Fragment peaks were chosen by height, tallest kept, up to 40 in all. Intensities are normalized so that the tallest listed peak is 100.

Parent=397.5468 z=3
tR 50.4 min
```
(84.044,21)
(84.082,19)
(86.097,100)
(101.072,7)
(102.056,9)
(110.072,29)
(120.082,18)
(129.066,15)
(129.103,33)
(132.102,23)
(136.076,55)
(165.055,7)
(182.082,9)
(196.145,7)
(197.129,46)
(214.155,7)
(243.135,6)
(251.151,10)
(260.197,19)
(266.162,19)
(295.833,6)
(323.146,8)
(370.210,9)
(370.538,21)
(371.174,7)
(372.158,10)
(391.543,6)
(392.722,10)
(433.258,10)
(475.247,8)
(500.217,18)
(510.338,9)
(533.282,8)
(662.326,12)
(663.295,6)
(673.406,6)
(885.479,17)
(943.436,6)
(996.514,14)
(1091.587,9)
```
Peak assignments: 132.10: y1+ +I; 260.20: y2+ +K; 510.34: y4+ +IH; 673.41: y5+ +Y; 475.25: y7++ +M[+15.9949]E; 392.72: y6-H2O++; 885.48: y7-CH4SO+; 371.17: b3-H2O+; 372.16: b3-NH3+; 500.22: b4-H2O+; 101.07: a1+; 214.16: a2+; 391.54: p-H2O+++; 251.15: int(IH); 266.16: int(HK); 84.04: immonium E-H2O; 84.08: immonium K-NH3; 86.10: immonium L/I; 102.06: immonium E; 110.07: immonium H; 136.08: immonium Y
Peptide call: QIM[+15.9949]EYIHKI, 0.99
Mods: oxidation on M3
Molecular formula: C54H87N13O15S
Monoisotopic mass: 1189.6165 Da
Error: +1.7 ppm
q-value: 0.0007
Source protein: Rho guanine nucleotide exchange factor 12 (ARHGEF12, Q9NZN5)
Protein positions: 1502-1510
Protein's organism: Homo sapiens
Precursor neutral mass: 1189.619 Da
Residues the ladder does not order: Q1-I2, M3-E4, I6-H7

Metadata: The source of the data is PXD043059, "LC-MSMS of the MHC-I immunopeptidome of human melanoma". The biological material was derived from Homo sapiens. Conditions of this sample: extract: MHC class I immunoprecipitated peptides. Enzyme: none (no digestion step). Acquired on orbitrap.